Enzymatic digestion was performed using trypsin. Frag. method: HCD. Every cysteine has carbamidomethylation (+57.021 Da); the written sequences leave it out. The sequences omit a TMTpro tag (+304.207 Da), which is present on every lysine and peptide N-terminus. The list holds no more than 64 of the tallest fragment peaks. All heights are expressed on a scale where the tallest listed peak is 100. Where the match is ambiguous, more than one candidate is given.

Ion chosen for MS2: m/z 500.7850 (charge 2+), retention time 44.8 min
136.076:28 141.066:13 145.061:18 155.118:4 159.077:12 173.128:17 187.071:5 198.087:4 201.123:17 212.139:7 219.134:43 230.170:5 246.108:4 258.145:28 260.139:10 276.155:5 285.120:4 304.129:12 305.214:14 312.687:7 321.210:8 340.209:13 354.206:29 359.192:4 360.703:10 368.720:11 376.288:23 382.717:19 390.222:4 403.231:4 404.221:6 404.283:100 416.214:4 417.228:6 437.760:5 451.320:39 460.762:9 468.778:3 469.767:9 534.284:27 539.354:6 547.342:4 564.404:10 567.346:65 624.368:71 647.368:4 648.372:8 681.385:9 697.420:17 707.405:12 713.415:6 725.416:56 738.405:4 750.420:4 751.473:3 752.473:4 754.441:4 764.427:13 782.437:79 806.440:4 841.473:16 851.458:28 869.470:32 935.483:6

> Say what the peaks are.
219.134 y2 | 276.155 y3 | 404.283 b1 | 567.346 b2 | 624.368 b3 | 725.416 b4 | 782.437 b5 | 869.470 b6 | 201.123 y2-18 | 258.145 y3-18 | 359.192 y4-18 | 416.214 y5-18 | 707.405 b4-18 | 764.427 b5-18 | 851.458 b6-18 | 376.288 a1 | 539.354 a2 | 697.420 a4 | 754.441 a5 | 841.473 a6 | 141.066 int GT-18 | 145.061 int GS | 159.077 int GT | 246.108 int TGS | 136.076 imm Y | 305.214 intact tag

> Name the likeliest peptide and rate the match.
VYGTGSL, secure

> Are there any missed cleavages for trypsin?
None.

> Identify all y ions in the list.
y2 and y3.

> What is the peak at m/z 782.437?
The m/z 782.437 peak is b5, meaning the first 5 residues (VYGTG), charge 1+.

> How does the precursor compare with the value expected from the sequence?
The mass error is -0.7 ppm, as the calculated m/z is 500.7854.